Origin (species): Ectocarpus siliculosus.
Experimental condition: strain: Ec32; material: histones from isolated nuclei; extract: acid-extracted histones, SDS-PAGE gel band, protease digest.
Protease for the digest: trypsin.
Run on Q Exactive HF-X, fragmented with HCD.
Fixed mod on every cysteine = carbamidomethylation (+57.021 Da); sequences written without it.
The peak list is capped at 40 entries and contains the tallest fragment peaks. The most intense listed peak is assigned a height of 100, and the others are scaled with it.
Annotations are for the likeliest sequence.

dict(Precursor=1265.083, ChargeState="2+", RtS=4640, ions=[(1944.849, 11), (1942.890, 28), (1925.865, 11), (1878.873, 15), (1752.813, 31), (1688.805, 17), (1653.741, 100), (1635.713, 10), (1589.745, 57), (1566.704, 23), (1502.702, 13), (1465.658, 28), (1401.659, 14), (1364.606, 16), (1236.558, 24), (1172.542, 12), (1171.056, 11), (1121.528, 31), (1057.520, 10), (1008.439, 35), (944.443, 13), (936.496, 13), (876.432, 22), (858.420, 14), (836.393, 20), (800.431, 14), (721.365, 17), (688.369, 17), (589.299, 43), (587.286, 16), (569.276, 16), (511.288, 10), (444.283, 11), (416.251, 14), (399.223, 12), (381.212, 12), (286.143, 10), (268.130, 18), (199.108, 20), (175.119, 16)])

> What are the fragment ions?
175.119 -> y1 +R | 721.365 -> y6 | 836.393 -> y7 +D | 1008.439 -> y9 +GD | 1121.528 -> y10 +L | 1236.558 -> y11 +D | 1364.606 -> y12 +Q | 1465.658 -> y13 +T | 1566.704 -> y14 +T | 1653.741 -> y15 +S | 1752.813 -> y16 +V | 1942.890 -> y17 +W(+3.99) | 1171.056 -> y21++ | 587.286 -> b6 | 876.432 -> b8 +W(+3.99)V | 944.443 -> y9-CH4SO | 1401.659 -> y13-CH4SO | 1502.702 -> y14-CH4SO | 1589.745 -> y15-CH4SO | 1635.713 -> y15-H2O | 1688.805 -> y16-CH4SO | 1925.865 -> y17-NH3 | 569.276 -> b6-H2O | 858.420 -> b8-H2O | 199.108 -> int PT | 399.223 -> int PTSL | 589.299 -> int PTSLW(+3.99) | 688.369 -> int PTSLW(+3.99)V

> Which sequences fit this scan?
GMPTSLW(+3.99)VSTTQDLGDDM(+15.99)TANLR
Probability: 0.90
Next best: none close

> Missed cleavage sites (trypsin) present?
Missed sites: 0.

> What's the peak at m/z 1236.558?
The peak at m/z 1236.558 is y11: the last 11 residues (DLGDDMTANLR), charge 1+.